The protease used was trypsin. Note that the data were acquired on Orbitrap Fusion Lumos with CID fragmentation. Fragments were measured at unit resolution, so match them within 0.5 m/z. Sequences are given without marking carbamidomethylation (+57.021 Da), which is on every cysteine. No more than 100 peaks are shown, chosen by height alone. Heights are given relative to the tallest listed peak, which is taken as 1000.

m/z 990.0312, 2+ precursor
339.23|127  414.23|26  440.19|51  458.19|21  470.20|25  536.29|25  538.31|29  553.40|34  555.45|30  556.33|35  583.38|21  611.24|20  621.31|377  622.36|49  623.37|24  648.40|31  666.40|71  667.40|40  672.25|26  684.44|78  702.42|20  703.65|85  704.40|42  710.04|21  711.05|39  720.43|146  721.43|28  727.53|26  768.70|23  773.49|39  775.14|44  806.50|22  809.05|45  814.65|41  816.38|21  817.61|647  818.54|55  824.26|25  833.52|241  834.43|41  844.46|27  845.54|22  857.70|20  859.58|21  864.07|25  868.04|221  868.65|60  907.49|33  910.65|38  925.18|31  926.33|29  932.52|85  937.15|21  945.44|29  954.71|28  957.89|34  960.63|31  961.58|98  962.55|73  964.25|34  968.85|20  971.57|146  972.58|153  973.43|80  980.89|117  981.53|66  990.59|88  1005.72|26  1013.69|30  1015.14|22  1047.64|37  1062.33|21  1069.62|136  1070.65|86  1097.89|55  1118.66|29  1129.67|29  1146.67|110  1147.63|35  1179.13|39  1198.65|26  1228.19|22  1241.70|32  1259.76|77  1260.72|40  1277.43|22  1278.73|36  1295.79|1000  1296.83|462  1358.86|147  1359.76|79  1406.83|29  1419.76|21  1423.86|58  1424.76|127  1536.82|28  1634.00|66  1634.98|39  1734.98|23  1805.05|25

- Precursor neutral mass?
  Multiplying (m/z − 1.00728) by 2 gives a neutral mass of 1978.048 Da.

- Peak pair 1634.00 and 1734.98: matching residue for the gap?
  Between the peaks lies a gap of 100.98, matching threonine (T), for which the residue mass is 101.05.

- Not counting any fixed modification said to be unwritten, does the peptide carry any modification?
  No, there is none to report.

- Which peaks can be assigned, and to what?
  y5 = 621.31 | y6 +V = 720.43 | y7 +L = 833.52 | y8 +V = 932.52 | y9 +H = 1069.62 | y10 +E = 1198.65 | y11 +P = 1295.79 | y11++ = 648.40 | y12 +Q = 1423.86 | y13 +L = 1536.82 | y14 +P = 1634.00 | y14++ = 817.61 | y15 +T = 1734.98 | y15++ = 868.04 | b5 = 556.33 | b6 +Q = 684.44 | b8 +PE = 910.65 | b9 +H = 1047.64 | b10 +V = 1146.67 | b11 +L = 1259.76 | b12 +V = 1358.86 | b16 = 1805.05 | y6-H2O = 702.42 | y11-NH3 = 1278.73 | y12-NH3 = 1406.83 | y12-H2O++ = 703.65 | b5-H2O = 538.31 | b6-H2O = 666.40 | b10-NH3 = 1129.67 | b11-H2O = 1241.70 | a10 = 1118.66 | precursor-H2O++ = 980.89 | y5 iso1 = 622.36 | y6 iso1 = 721.43 | y7 iso1 = 834.43 | y9 iso1 = 1070.65 | b10 iso1 = 1147.63 | b11 iso1 = 1260.72 | y11 iso1 = 1296.83 | b12 iso1 = 1359.76 | y14 iso1 = 1634.98

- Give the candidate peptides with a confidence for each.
  MITPLQPEHVLVGQNFR
Probability: 99%

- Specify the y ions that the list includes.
  y5, y6, y7, y8, y9, y10, y11, y12, y13, y14 and y15.